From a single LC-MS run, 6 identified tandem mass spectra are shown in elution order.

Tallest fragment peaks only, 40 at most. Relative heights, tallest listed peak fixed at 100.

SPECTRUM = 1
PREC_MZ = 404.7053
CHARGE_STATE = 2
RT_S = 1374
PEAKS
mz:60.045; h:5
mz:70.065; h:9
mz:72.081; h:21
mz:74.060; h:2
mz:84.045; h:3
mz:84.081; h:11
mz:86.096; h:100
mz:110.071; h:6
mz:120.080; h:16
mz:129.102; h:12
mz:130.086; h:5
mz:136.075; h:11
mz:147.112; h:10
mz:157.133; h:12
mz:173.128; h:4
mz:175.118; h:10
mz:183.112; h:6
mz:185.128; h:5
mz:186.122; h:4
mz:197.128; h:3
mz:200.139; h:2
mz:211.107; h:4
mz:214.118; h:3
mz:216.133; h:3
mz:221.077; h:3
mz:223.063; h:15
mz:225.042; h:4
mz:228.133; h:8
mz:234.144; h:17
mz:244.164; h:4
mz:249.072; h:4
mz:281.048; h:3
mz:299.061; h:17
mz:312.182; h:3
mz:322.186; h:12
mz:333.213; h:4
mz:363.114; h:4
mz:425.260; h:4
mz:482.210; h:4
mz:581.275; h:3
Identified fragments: 60.045 = imm. S; 72.081 = imm. V; 84.081 = imm. K-NH3; 86.096 = imm. L/I; 129.102 = y1-H2O; 130.086 = y1-NH3; 147.112 = y1; 186.122 = NV-CO internal; 200.139 = a2; 211.107 = b2-NH3; 214.118 = NV internal; 216.133 = y2-H2O; 221.077 = VC[+45.9877]-CO internal; 228.133 = b2; 234.144 = y2; 249.072 = VC[+45.9877] internal; 333.213 = y3; 363.114 = NVC[+45.9877] internal; 482.210 = y4; 581.275 = y5
Peptide candidates: {"LNVC[+45.9877]VSK": 0.90}
Measured neutral mass: 807.396 Da

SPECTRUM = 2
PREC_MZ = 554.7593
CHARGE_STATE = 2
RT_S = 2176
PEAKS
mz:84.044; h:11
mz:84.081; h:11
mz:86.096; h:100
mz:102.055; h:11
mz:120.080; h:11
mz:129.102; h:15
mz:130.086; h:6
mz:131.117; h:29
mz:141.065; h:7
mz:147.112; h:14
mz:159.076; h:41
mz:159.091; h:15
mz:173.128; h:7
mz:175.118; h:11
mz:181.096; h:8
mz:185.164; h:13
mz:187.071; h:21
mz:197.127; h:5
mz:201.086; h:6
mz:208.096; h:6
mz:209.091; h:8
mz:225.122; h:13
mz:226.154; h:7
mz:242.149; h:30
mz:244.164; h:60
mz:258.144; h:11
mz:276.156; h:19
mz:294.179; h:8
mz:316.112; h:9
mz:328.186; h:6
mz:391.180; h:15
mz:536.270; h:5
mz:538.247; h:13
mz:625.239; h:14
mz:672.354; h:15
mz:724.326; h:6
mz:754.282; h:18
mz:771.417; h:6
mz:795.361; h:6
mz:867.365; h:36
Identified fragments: 84.044 = imm. E-H2O; 86.096 = imm. L/I; 102.055 = imm. E; 175.118 = y1; 225.122 = b2-NH3; 242.149 = b2; 625.239 = y5; 754.282 = y6; 867.365 = y7
Peptide candidates: {"LQLEAC[+45.9877]ETR": 0.90}
Protein match: Plectin (PLEC, A0A8I3N0L9)
Measured neutral mass: 1107.504 Da

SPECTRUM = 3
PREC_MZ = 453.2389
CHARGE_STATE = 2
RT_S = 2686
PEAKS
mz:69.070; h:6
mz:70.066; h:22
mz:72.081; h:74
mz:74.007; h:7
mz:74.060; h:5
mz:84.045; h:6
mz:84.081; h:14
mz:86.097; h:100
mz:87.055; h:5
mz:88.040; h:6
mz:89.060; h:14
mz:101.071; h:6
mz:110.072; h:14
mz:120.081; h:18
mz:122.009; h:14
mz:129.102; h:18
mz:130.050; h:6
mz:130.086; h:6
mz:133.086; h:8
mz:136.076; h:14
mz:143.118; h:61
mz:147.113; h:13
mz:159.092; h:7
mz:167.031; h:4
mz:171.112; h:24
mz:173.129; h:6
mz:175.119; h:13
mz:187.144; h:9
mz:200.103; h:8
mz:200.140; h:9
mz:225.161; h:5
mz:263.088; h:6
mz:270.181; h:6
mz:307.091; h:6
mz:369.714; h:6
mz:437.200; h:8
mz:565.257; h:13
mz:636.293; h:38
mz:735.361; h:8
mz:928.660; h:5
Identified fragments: 72.081 = imm. V; 84.045 = imm. Q-NH3; 86.097 = imm. L/I; 101.071 = imm. Q; 143.118 = a2; 171.112 = b2; 175.119 = y1; 200.103 = AQ internal; 263.088 = IC[+45.9877] internal; 270.181 = b3; 307.091 = y2-NH3; 437.200 = y3; 565.257 = y4; 636.293 = y5; 735.361 = y6
Peptide candidates: {"GLVAQIC[+45.9877]R": 0.90}
Protein match: Ankyrin repeat domain containing 50 (ANKRD50, A0A8C0MQL2)
Measured neutral mass: 904.463 Da

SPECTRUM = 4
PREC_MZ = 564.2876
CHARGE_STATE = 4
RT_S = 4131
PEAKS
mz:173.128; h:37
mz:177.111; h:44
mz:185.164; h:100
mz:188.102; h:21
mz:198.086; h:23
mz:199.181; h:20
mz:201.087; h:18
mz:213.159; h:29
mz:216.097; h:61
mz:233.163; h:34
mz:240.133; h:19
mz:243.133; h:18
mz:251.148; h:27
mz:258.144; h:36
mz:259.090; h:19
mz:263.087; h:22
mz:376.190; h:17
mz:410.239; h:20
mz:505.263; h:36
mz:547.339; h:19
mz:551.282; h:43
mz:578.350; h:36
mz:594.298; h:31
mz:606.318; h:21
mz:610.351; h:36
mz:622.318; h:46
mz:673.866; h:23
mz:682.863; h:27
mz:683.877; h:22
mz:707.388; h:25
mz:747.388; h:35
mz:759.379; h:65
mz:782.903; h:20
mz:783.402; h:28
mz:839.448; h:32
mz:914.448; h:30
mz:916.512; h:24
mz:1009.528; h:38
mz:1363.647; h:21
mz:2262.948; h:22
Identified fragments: 185.164 = a2; 188.102 = NT-CO internal; 198.086 = NT-H2O internal; 201.087 = AE internal; 213.159 = b2; 216.097 = NT internal; 243.133 = EL internal; 251.148 = LH internal; 258.144 = y2-NH3; 259.090 = EE internal; 263.087 = C[+45.9877]L internal; 410.239 = b4-H2O; 505.263 = y8++; 551.282 = y4; 622.318 = y5; 673.866 = y11-H2O++; 682.863 = y11++; 747.388 = y12++; 759.379 = y6; 782.903 = y13++; 783.402 = y13++ M+1; 839.448 = y14++; 1009.528 = y8
Peptide candidates: {"LVNTC[+45.9877]LAEELLHIHAFEQK": 0.90}
Protein match: BolA-like protein 2 (BOLA2B, A0A8C0PKD3)
Measured neutral mass: 2253.121 Da

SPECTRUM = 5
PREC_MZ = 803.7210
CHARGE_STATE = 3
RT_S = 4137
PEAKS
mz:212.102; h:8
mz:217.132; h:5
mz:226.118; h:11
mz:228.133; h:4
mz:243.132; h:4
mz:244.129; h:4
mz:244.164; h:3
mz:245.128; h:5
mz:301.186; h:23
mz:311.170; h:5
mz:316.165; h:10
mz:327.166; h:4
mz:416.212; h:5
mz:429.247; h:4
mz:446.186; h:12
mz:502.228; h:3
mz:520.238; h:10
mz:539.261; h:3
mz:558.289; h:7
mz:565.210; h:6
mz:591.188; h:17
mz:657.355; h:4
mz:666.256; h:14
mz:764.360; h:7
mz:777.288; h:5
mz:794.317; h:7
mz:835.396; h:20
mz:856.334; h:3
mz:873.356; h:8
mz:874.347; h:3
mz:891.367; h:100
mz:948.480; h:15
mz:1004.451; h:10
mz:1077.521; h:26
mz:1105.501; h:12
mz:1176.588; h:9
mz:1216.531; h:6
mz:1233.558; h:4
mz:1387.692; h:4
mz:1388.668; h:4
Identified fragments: 217.132 = FP-CO internal; 226.118 = b2-H2O; 228.133 = VQ internal; 243.132 = LE internal; 244.129 = b2; 244.164 = y2; 245.128 = FP internal; 301.186 = y3; 316.165 = PFA internal; 327.166 = PQT internal; 416.212 = y4; 429.247 = PFAL internal; 446.186 = y8++; 502.228 = b4-H2O; 520.238 = b4; 539.261 = b9++; 558.289 = PFALE internal; 565.210 = y5; 591.188 = PQTC[+45.9877]D internal; 657.355 = PFALEV internal; 666.256 = y6; 764.360 = b6; 777.288 = y7-NH3; 794.317 = y7; 835.396 = b7; 873.356 = y8-H2O; 874.347 = y8-NH3; 891.367 = y8; 948.480 = b8; 1004.451 = y9; 1077.521 = b9; 1105.501 = y10; 1176.588 = b10; 1216.531 = y11-NH3; 1233.558 = y11; 1387.692 = b12-H2O; 1388.668 = b12-NH3
Peptide candidates: {"KDEFPFALEVQTLPQTC[+45.9877]DGPK": 0.90}
Protein match: Alpha-2-macroglobulin (A2M, Q7SIH1)
Measured neutral mass: 2408.141 Da

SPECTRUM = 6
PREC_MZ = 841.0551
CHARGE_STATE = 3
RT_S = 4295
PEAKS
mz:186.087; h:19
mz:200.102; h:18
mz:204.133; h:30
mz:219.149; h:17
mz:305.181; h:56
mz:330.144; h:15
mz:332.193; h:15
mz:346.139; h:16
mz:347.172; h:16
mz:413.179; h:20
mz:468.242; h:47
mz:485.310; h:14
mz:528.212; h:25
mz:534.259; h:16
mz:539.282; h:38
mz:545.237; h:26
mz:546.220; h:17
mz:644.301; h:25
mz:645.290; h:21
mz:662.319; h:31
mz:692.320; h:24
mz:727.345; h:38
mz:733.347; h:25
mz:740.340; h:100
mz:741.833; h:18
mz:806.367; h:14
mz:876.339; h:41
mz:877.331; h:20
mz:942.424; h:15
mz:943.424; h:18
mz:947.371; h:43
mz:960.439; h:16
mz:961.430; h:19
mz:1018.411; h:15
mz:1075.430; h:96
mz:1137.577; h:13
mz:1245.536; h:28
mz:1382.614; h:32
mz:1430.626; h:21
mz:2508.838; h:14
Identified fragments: 186.087 = GQ internal; 200.102 = b2; 204.133 = y2; 305.181 = y3; 330.144 = b3-NH3; 347.172 = b3; 468.242 = y4; 539.282 = y5; 545.237 = b5-H2O; 546.220 = b5-NH3; 644.301 = b6-H2O; 645.290 = b6-NH3; 662.319 = b6; 727.345 = y7; 733.347 = b7; 876.339 = y8; 947.371 = y9; 960.439 = b10-H2O; 961.430 = b10-NH3; 1018.411 = y10; 1075.430 = y11; 1245.536 = y13; 1430.626 = y15
Peptide candidates: {"QAFTDVATGSLGQGLGAAC[+45.9877]GMAYTGK": 0.90}
Protein match: transketolase (TKT, A0A8P0P403)
Measured neutral mass: 2520.143 Da

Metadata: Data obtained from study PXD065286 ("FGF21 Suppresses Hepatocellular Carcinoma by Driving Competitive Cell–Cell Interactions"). The specimen is from Canis lupus familiaris. The study asks how oncogenic hepatocytes trigger cell competition through FGF21, and whether S-nitrosylation of ASK1 drives this. This proteomics run maps S-nitrosylated cysteines on FLAG-tagged canine ASK1 from MDCK cells after tetracycline-induced Scrib knockdown. Experimental condition: strain: MDCK; material: cells; genotype: FLAG-tagged ASK1 stable expression with tetracycline-inducible Scrib shRNA; extract: biotin switch, anti-FLAG immunoprecipitation of ASK1, trypsin digest. The peptides come from proteins digested with trypsin. Instrument | Q Exactive.